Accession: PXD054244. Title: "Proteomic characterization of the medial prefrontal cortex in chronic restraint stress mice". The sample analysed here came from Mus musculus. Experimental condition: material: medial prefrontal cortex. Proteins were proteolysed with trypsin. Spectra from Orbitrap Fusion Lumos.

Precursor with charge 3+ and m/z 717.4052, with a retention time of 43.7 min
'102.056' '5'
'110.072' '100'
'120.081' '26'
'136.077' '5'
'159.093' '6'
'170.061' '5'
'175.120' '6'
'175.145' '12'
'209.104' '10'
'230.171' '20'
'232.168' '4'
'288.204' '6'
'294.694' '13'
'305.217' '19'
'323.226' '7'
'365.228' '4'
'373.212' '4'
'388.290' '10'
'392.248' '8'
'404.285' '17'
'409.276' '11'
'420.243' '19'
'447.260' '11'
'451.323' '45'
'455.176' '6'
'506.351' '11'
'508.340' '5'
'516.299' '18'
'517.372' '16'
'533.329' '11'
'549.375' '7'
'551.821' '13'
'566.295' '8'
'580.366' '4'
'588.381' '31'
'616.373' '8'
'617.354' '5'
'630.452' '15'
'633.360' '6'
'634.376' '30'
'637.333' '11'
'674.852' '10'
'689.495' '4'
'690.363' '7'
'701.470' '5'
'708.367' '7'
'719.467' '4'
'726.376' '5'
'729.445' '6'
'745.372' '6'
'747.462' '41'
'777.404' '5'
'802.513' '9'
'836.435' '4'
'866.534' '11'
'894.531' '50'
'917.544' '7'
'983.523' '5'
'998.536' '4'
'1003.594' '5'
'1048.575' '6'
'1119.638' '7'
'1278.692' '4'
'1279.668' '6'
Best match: (+304.21)-DITLFHAMDTLHK(+304.21) (confidence 99%)
Chemical formula: C85[13C]14H158N20[15N]4O26S
Protein match: Metastasis-associated protein MTA1 (Mta1, Q8K4B0)
Taxon: Mus musculus
Order not fixed by the main ion series: none
Ion assignments: 451.323 is y1, 588.381 is y2, 294.694 is y2^2, 701.470 is y3, 802.513 is y4, 917.544 is y5, 1048.575 is y6, 420.243 is b1, 533.329 is b2, 634.376 is b3, 747.462 is b4, 894.531 is b5, 516.299 is b6^2, 551.821 is b7^2, 674.852 is b9^2, 616.373 is b3-H2O, 729.445 is b4-H2O, 392.248 is a1, 719.467 is a4, 866.534 is a5, 209.104 is internal HA, 455.176 is internal HAMD, 110.072 is immonium H, 120.081 is immonium F, 305.217 is intact tag